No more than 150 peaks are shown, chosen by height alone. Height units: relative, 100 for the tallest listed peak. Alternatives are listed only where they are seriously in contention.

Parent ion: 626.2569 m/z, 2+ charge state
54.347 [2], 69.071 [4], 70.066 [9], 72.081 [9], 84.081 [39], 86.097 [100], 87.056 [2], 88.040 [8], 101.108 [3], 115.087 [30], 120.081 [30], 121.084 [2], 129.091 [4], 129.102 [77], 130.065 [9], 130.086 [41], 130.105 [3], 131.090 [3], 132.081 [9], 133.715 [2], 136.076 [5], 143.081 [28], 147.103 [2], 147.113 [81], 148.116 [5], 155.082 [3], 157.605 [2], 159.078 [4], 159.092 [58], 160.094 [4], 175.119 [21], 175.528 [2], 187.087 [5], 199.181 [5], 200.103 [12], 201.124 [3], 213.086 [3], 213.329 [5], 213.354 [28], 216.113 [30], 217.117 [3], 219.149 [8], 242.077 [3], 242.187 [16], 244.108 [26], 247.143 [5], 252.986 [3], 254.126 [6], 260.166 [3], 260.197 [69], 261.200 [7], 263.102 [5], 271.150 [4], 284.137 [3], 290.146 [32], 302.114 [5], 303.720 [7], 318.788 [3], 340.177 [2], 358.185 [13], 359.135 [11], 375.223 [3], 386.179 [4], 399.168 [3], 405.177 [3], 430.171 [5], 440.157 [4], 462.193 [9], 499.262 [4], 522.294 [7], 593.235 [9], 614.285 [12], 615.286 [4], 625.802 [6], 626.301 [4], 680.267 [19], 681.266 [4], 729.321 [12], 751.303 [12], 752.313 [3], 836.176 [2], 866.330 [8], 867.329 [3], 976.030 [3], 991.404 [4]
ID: AAGWDASMGDDR
Confidence: near certain
Molecular formula: C50H74N16O20S | Calculated monoisotopic mass: 1250.4986 Da | Intensity explained: 28% | Organism: Fructobacillus tropaeoli
Ions assigned: Imm-D 88.040; a2 115.087; b2 143.081; Imm-W 159.092; Imm-W+i 160.094; y1 175.119; b3 200.103; y2 290.146; a4 358.185; internal-GWD 359.135; b4 386.179; y3 405.177; internal-AGWD 430.171; y4 462.193; y5 593.235; y6 680.267; y6+i 681.266; y7 751.303; y7+i 752.313; y8 866.330; y8+i 867.329

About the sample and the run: Species of origin: Fructobacillus tropaeoli. Sample conditions: strain: CRL 2034; material: cell-free extract; medium: MRSf; time: 24 h growth; extract: size-exclusion chromatography selenium peak fraction, trypsin digest. The peptides result from digestion with trypsin. Instrument: Q Exactive HF (fragmentation by HCD).